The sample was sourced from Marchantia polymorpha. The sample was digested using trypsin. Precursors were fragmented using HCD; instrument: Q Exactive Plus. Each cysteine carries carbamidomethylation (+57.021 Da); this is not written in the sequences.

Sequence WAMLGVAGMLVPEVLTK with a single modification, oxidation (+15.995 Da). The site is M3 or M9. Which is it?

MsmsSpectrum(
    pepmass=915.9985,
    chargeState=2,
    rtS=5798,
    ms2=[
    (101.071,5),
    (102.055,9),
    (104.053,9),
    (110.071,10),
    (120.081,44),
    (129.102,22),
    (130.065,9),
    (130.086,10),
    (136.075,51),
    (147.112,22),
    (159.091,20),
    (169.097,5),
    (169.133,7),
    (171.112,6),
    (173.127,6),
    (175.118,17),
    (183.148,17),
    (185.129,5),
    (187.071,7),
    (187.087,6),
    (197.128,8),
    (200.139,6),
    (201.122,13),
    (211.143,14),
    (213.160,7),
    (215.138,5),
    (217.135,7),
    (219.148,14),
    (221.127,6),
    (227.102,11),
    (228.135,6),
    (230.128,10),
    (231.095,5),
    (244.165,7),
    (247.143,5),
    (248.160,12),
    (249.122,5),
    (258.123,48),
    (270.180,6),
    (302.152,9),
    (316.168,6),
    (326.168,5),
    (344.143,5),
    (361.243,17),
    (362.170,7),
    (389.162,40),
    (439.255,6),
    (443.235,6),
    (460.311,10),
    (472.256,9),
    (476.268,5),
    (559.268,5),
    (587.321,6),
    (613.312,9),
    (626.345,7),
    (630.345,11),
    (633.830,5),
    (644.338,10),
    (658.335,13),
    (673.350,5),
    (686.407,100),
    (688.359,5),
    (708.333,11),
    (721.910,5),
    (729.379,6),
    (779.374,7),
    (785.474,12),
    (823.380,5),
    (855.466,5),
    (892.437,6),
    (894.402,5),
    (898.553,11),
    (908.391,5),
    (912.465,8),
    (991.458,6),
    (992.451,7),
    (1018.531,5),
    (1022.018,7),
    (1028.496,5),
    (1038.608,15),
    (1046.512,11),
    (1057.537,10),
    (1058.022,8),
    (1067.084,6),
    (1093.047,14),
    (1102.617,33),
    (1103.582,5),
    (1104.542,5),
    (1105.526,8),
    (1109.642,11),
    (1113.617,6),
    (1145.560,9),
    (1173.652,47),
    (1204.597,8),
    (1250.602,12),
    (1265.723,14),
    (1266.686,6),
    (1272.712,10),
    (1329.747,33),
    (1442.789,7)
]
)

b3 at 389.162, y11 at 1173.652 and y13 at 1329.747 will fit M9 but will not fit M3. Localized to M9: WAMLGVAGM[Oxidation]LVPEVLTK.

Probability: 0.99
Labelled peaks: 147.112 -> y1 +K, 248.160 -> y2 +T, 361.243 -> y3 +L, 460.311 -> y4 +V, 686.407 -> y6 +PE, 785.474 -> y7 +V, 898.553 -> y8 +L, 1102.617 -> y10 +GM[Oxidation], 1173.652 -> y11 +A, 1272.712 -> y12 +V, 1329.747 -> y13 +G, 721.910 -> y14++ +L, 258.123 -> b2 +WA, 389.162 -> b3 +M, 559.268 -> b5 +LG, 658.335 -> b6 +V, 729.379 -> b7 +A, 1046.512 -> b10 +GM[Oxidation]L, 129.102 -> y1-H2O, 130.086 -> y1-NH3, 1028.496 -> b10-H2O, 230.128 -> a2, 630.345 -> a6, 169.133 -> internal VP-CO, 171.112 -> internal LG, 197.128 -> internal VP, 213.160 -> internal LV, 215.138 -> internal LT, 227.102 -> internal PE, 228.135 -> internal GVA, 270.180 -> internal LGV, 302.152 -> internal MLG, 316.168 -> internal AML, 326.168 -> internal VPE, 439.255 -> internal LVPE, 102.055 -> Imm-E, 104.053 -> Imm-M, 159.091 -> Imm-W